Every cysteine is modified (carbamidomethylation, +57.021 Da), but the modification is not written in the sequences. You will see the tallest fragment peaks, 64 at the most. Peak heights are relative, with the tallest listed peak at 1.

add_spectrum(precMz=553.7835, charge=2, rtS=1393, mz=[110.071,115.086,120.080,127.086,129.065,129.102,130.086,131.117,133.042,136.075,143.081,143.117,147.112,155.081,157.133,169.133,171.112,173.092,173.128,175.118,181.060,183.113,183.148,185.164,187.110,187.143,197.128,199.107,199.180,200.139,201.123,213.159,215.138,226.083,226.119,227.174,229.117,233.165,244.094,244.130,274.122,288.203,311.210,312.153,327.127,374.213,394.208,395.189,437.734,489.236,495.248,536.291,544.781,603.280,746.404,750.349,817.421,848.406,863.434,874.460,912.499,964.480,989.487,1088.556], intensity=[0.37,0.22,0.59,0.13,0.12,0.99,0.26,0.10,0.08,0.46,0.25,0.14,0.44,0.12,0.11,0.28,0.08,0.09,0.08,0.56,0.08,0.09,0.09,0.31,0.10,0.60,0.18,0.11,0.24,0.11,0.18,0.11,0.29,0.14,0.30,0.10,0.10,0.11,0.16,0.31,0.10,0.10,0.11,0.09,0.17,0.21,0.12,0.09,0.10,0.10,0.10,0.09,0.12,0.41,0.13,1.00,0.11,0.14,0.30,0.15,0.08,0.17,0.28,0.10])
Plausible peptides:
#1 AATLFNDAQR - high
Molecular formula: C47H75N15O16
Calculated mass: 1105.5516 Da
Explained intensity: 33%
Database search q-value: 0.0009
Measured neutral mass: 1105.552 Da
Explained peaks: 750.349 y6, 120.080 immonium F, 175.118 y1, 603.280 y5, 244.130 b3, 863.434 y7, 226.119 b3-H2O, 143.081 b2, 115.086 a2, 374.213 y3, 964.480 y8, 544.781 precursor-H2O++, 489.236 y4

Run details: Experimental condition: organism: human gut metagenome; material: feces (ex vivo cultured gut microbiota). The sample was digested using trypsin. Mass spectrometer Orbitrap Exploris 480, fragmentation HCD.